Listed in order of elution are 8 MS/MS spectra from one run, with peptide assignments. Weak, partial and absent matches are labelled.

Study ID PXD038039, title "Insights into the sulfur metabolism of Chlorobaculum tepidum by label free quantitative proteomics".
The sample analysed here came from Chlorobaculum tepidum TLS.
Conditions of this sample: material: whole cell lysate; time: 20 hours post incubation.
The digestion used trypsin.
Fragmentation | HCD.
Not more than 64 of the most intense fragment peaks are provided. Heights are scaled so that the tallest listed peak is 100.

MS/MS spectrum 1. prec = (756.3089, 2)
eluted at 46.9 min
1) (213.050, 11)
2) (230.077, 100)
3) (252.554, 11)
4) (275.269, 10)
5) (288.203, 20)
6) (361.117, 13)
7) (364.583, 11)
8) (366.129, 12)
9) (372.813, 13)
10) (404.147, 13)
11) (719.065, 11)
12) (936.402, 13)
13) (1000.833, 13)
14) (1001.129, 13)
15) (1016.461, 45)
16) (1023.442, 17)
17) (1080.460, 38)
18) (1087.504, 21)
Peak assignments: 936.40: y7, 1023.44: y8 +S, 1080.46: y9 +G, 230.08: b2 +DN, 361.12: b3 +M, 1016.46: y9-CH4SO, 1087.50: y10-CH4SO, 213.05: b2-NH3
Leading candidate: DNMAGSEEEM[Oxidation]VQR (very likely)
Modifications: oxidation on M10
Share of listed intensity explained: 67%
Protein match: Protein translocase subunit SecA (secA, Q8KD18)
Position in protein: 245-257
Protein's organism: Chlorobaculum tepidum

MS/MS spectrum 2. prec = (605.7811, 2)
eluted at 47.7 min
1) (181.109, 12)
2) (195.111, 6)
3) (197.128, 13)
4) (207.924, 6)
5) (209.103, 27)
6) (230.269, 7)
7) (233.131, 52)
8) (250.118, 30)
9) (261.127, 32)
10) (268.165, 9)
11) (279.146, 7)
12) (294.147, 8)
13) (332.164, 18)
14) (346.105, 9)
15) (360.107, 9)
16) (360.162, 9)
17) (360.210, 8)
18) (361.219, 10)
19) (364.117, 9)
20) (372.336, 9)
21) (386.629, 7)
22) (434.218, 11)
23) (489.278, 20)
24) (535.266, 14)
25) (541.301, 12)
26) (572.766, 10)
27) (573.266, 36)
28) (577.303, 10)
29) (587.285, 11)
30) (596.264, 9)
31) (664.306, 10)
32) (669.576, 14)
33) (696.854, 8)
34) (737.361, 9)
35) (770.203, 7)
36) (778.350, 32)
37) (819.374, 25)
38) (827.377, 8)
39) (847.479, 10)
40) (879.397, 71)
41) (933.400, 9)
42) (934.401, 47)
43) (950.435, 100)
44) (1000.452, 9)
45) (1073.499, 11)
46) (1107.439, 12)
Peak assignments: 434.22: y3 +MQR, 535.27: y4 +T, 664.31: y5 +E, 778.35: y6 +N, 879.40: y7 +T, 950.44: y8 +A, 261.13: b2 +M[Oxidation]L, 332.16: b3 +A, 933.40: y8-NH3, 197.13: b2-CH4SO, 268.17: b3-CH4SO, 233.13: a2
Leading candidate: M[Oxidation]LATNETMQR (near certain)
Modifications: oxidation on M1
Share of listed intensity explained: 46%
Protein match: Polysulfide reductase, subunit B, putative (CT2241, Q8KAC2)
Position in protein: 235-244
Protein's organism: Chlorobaculum tepidum

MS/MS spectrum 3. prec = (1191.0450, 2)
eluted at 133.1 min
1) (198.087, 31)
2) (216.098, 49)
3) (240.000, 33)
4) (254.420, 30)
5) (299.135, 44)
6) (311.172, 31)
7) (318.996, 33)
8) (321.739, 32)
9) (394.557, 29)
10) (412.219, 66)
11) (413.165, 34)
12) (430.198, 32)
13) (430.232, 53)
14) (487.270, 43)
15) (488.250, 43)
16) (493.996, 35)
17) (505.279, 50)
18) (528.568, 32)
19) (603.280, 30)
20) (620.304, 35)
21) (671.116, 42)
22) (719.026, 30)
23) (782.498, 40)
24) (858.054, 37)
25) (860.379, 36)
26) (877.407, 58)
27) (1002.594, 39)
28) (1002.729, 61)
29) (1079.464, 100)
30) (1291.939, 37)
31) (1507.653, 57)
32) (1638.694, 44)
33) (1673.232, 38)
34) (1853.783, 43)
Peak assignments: 505.28: y4, 620.30: y5 +D, 877.41: y7 +QE, 1079.46: y9 +SD, 1507.65: y13, 1638.69: y14 +M, 430.23: b4, 487.27: y4-H2O, 488.25: y4-NH3, 603.28: y5-NH3, 860.38: y7-NH3, 311.17: b3-H2O, 412.22: b4-H2O, 198.09: internal TN-H2O, 216.10: internal TN
Leading candidate: LTNTVDVMDEAISDQEDQMVK (very likely)
Modifications: none
Share of listed intensity explained: 51%
Protein match: Lipoprotein (CT1178, Q8KD76)
Position in protein: 157-177
Protein's organism: Chlorobaculum tepidum

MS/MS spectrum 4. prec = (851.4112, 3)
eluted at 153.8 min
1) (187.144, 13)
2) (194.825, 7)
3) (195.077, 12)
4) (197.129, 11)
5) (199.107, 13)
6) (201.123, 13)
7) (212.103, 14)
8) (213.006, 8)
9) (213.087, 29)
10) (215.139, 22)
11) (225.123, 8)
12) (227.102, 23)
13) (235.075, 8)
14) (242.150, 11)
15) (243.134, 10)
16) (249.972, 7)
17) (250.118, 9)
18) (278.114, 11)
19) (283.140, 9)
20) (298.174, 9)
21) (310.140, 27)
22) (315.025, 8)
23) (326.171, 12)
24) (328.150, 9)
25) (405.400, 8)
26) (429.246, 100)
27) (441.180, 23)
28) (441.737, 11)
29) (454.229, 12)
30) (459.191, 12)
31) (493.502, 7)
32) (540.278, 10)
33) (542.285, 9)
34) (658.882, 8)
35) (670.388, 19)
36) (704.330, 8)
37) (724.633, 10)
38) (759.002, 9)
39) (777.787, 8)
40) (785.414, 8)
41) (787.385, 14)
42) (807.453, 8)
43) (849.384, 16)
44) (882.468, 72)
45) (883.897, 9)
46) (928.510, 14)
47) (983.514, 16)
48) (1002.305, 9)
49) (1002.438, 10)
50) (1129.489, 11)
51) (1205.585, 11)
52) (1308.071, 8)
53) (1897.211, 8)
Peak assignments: 429.25: y4, 670.39: y6 +IQ, 785.41: y7 +D, 882.47: y8 +P, 441.74: y8^2, 983.51: y9 +T, 243.13: b2 +EL, 704.33: b6, 1129.49: b9 +YFD, 201.12: y2-NH3, 540.28: y5-NH3, 225.12: b2-H2O, 459.19: b4-H2O, 849.38: b7-H2O, 215.14: a2, 199.11: internal TP, 212.10: internal PN, 213.09: internal DP, 227.10: internal PE, 235.08: internal SM[Oxidation], 242.15: internal IQ, 250.12: internal NY-CO, 278.11: internal NY, 283.14: internal PNA, 310.14: internal PET-H2O, 326.17: internal PDI, 328.15: internal PET, 454.23: internal PDIQ, 542.29: internal PETLT
Leading candidate: ELSM[Oxidation]LNYFDPETLTPDIQPNAK (very likely)
Modifications: oxidation on M4
Share of listed intensity explained: 69%
Protein match: Outer membrane protein assembly factor BamA (CT0266, Q8KFQ6)
Position in protein: 433-454
Protein's organism: Chlorobaculum tepidum

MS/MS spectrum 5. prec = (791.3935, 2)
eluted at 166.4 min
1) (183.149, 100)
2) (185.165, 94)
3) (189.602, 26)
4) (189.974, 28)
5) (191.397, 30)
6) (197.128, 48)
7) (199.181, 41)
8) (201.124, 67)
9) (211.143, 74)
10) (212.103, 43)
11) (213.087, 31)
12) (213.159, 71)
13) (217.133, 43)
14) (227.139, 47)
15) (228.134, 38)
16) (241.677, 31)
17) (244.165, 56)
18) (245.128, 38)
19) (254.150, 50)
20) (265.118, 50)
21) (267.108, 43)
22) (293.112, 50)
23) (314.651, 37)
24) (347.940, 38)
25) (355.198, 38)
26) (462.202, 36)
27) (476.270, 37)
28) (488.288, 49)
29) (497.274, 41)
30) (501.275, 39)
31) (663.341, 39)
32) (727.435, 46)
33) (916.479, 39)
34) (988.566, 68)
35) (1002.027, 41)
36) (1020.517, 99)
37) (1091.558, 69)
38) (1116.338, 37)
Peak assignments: 476.27: y4, 1020.52: y8, 1091.56: y9 +A, 213.16: b2 +VL, 185.17: a2
Leading candidate: VLMM[Oxidation]AWMNLESLK (likely); else VLM[Oxidation]MAWMNLESLK (long shot)
Protein match: Phosphoribosyl-AMP cyclohydrolase (hisI, Q8KF68)
Position in protein: 35-47
Protein's organism: Chlorobaculum tepidum

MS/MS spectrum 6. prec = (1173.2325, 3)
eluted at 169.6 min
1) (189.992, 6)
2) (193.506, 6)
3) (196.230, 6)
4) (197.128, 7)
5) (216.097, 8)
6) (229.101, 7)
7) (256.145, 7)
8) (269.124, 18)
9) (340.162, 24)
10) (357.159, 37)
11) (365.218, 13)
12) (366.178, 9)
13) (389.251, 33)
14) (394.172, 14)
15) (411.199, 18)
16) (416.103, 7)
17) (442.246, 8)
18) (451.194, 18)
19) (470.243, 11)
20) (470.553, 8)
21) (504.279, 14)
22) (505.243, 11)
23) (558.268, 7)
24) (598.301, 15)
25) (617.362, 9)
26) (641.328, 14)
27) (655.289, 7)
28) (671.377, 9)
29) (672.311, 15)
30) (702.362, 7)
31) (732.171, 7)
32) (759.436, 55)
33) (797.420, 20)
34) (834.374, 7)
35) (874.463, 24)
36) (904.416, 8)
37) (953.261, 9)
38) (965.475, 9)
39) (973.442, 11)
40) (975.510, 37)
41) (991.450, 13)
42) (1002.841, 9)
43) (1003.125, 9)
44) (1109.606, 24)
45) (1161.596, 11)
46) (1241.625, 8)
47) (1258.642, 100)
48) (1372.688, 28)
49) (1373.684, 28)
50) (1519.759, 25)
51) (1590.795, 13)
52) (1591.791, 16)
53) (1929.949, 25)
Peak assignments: 389.25: y3 +TIR, 504.28: y4 +D, 617.36: y5 +L, 759.44: y7 +AA, 874.46: y8 +D, 975.51: y9 +T, 1161.60: y10 +W, 1258.64: y11 +P, 1372.69: y12 +N, 1519.76: y13 +F, 1590.80: y14 +A, 1929.95: y18, 965.48: y18^2, 904.42: b9, 991.45: b10 +S, 671.38: y6-NH3, 1241.63: y11-NH3, 973.44: b10-H2O, 216.10: internal SQ, 229.10: internal PM, 269.12: internal PGN, 340.16: internal PGNA, 357.16: internal PMQ, 411.20: internal PGNAA, 470.24: internal PMQI, 558.27: internal PGNAAF, 598.30: internal PMQIQ, 1373.68: y12 isotope, 1591.79: y14 isotope
Leading candidate: MTGLSQSQASPMQIQPGNAAFNPWTDAALDTIR (very likely)
Modifications: none
Share of listed intensity explained: 71%
Protein match: Uncharacterized protein (CT0912, Q8KDY2)
Position in protein: 1-33
Protein's organism: Chlorobaculum tepidum

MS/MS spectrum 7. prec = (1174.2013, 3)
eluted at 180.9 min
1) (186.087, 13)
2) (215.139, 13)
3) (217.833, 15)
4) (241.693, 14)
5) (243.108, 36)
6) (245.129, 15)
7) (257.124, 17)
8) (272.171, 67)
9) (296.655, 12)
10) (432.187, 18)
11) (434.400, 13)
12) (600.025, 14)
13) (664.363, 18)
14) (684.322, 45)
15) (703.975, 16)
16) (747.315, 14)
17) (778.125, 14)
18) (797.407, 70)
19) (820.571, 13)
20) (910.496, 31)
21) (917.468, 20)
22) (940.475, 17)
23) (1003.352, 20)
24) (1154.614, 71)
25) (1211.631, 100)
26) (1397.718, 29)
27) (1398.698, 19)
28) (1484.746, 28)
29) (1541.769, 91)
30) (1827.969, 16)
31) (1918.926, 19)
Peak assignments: 272.17: y2 +PR, 684.32: y6, 797.41: y7 +L, 910.50: y8 +I, 1154.61: y10 +PF, 1211.63: y11 +G, 1397.72: y12 +W, 1484.75: y13 +S, 1541.77: y14 +G, 1918.93: y17 +DYV, 186.09: b2 +GQ, 243.11: b3 +G, 245.13: internal PF, 257.12: internal QGA
Leading candidate: GQGAYM[Oxidation]TDVDGNTYLDYVGSWGPFILGSMHPR (very likely)
Modifications: oxidation on M6
Share of listed intensity explained: 70%
Protein match: Glutamate-1-semialdehyde 2,1-aminomutase (hemL, Q8KAQ7)
Position in protein: 42-73
Protein's organism: Chlorobaculum tepidum

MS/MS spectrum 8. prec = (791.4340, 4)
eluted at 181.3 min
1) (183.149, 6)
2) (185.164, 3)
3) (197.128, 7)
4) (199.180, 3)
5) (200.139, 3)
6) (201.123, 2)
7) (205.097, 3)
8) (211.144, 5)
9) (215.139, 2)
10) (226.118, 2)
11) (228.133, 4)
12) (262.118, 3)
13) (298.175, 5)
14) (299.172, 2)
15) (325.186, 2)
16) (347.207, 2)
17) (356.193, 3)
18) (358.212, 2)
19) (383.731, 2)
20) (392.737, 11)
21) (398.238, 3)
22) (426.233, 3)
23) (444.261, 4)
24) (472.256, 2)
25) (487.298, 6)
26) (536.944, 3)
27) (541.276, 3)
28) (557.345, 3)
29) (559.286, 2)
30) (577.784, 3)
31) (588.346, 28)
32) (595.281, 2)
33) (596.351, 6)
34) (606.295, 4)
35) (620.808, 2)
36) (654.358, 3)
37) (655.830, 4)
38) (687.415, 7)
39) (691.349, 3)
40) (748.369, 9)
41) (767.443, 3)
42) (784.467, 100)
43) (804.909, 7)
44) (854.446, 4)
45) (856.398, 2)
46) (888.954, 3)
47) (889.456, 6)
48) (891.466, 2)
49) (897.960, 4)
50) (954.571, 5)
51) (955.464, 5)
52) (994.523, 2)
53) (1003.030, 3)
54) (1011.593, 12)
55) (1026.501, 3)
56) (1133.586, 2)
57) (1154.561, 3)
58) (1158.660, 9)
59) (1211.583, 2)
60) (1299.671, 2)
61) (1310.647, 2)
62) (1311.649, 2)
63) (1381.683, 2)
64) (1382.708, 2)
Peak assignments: 487.30: y5, 588.35: y6 +T, 687.42: y7 +V, 784.47: y8 +P, 392.74: y8^2, 954.57: y10 +GI, 1011.59: y11 +G, 1158.66: y12 +F, 856.40: b7, 955.46: b8 +V, 1026.50: b9 +A, 1154.56: b10 +Q, 577.78: b10^2, 1211.58: b11 +G, 606.30: b11^2, 1310.65: b12 +V, 655.83: b12^2, 1381.68: b13 +A, 691.35: b13^2, 748.37: b14^2 +N, 804.91: b15^2 +I, 536.94: b15^3, 854.45: b16^2 +V, 897.96: b17^2 +S, 1003.03: b19^2 +PL, 1133.59: b22^2 +FGG, 767.44: y8-NH3, 383.73: y8-H2O^2, 891.47: b8-CH4SO, 888.95: b17-H2O^2, 889.46: b17-NH3^2, 994.52: b19-NH3^2, 183.15: internal PL-CO, 197.13: internal PV, 200.14: internal NI-CO, 201.12: internal VT, 205.10: internal FG, 211.14: internal PL, 228.13: internal NI, 262.12: internal FGG, 298.18: internal SPL, 299.17: internal VAQ, 325.19: internal GGIP, 356.19: internal VAQG, 358.21: internal PLF, 398.24: internal VANI, 426.23: internal PVTGA, 472.26: internal PLFGG, 1311.65: b12 isotope
Leading candidate: HKSNM[Oxidation]ELVAQGVANIVSPLFGGIPVTGAIAR (near certain)
Modifications: oxidation on M5
Share of listed intensity explained: 89%
Protein match: Sulfate transporter family protein (CT0714, Q8KEH5)
Position in protein: 314-344
Protein's organism: Chlorobaculum tepidum